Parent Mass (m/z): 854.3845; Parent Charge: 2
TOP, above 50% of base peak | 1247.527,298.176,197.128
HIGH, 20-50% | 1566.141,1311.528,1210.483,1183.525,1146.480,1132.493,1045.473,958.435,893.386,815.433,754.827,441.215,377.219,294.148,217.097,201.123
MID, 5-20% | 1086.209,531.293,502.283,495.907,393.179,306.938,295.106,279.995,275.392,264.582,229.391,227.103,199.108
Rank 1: SLPVTSDDSFAM(ox)FM(ox)K
Confidence: 99%
Next best: none
Mods: oxidation on M12 and oxidation on M14
Molecular formula: C74H114N16O26S2
Theoretical neutral mass: 1706.7532 Da
Error: +0.8 ppm
Intensity explained: 40%
Backbone bonds with an ion: 7 of 14
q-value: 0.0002
Protein match: Oxidoreductase, Gfo/Idh/MocA family (CT0373, Q8KFF4)
Stretches of unproven order: S1-L2, S6-D8, S9-M12, M14-K15
Marked peaks:
201.123,b2
294.148,y2
298.176,b3
377.219,y3-64
441.215,y3
893.386,y7
1146.480,y10-64
1210.483,y10
1247.527,y11-64
1311.528,y11

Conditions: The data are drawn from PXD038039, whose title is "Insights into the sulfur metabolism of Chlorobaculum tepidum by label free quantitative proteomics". The sample under study is from Chlorobaculum tepidum TLS. Recorded for this sample: material: extracellular sulfur globules; time: 20 hours post incubation. The peptides result from digestion with trypsin. Ion dissociation was performed by HCD.